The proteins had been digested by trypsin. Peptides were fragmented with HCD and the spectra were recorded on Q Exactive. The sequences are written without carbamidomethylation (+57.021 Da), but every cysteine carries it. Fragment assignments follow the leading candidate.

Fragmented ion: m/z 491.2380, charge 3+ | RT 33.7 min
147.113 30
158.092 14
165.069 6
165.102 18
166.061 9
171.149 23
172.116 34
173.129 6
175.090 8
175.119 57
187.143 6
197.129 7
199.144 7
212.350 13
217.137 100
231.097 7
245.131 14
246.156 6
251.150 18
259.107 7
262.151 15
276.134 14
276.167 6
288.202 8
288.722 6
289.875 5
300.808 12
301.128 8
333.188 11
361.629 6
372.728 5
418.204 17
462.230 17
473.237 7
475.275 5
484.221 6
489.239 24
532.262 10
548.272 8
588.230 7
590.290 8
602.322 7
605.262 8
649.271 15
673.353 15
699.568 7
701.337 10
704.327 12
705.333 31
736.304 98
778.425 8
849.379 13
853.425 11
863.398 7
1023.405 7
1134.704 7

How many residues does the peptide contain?
13 amino acid residues.

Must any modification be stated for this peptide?
Negative.

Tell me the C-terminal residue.
R, arginine.

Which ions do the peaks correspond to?
175.119 y1+, 246.156 y2+, 333.188 y3+, 462.230 y4+, 590.290 y5+, 199.144 b2+, 158.092 y1-NH3+, 605.262 b11-NH3++, 171.149 a2+

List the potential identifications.
VVLHCGDTQESAR (confident, 99%)

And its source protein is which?
Tsukushi (Tsku, Q6QMY6), residues 336 to 348.

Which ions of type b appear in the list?
b2.